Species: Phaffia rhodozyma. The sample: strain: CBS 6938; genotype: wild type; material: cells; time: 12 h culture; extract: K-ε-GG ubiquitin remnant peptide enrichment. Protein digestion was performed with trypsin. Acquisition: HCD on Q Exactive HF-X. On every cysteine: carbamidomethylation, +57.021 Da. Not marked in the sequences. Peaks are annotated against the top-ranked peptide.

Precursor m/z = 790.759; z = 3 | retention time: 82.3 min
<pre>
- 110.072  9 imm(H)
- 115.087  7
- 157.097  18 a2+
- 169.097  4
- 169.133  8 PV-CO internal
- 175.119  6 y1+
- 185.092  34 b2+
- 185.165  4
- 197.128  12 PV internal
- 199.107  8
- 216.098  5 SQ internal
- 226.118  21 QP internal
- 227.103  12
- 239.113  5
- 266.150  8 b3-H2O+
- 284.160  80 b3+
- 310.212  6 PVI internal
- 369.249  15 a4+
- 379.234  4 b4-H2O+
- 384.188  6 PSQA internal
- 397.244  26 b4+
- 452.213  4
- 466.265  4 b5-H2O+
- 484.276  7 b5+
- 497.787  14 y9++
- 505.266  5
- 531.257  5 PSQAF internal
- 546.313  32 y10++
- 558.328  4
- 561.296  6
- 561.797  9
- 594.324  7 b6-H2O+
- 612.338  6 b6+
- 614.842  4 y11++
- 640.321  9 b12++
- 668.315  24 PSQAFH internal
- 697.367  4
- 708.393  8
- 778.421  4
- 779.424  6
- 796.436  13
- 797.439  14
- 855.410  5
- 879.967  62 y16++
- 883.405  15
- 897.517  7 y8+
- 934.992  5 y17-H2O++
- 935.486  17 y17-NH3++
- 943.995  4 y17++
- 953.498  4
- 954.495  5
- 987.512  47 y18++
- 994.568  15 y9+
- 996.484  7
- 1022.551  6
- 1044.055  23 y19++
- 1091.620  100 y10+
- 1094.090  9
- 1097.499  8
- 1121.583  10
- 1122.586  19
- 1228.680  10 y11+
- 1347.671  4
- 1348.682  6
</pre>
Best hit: SPVISQPSQAFHPPPLNSPLTR
Confidence: good, 90%
Modifications: none
Theoretical neutral mass: 2369.2492 Da
Bond coverage: 10 of 21
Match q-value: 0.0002
Protein match: Trehalose-6-phosphate synthase component TPS1 and related subunits (A0A0F7SYJ8)
Protein's organism: Phaffia rhodozyma
Order taken from the database: S1-P2, P7-F11, P15-T21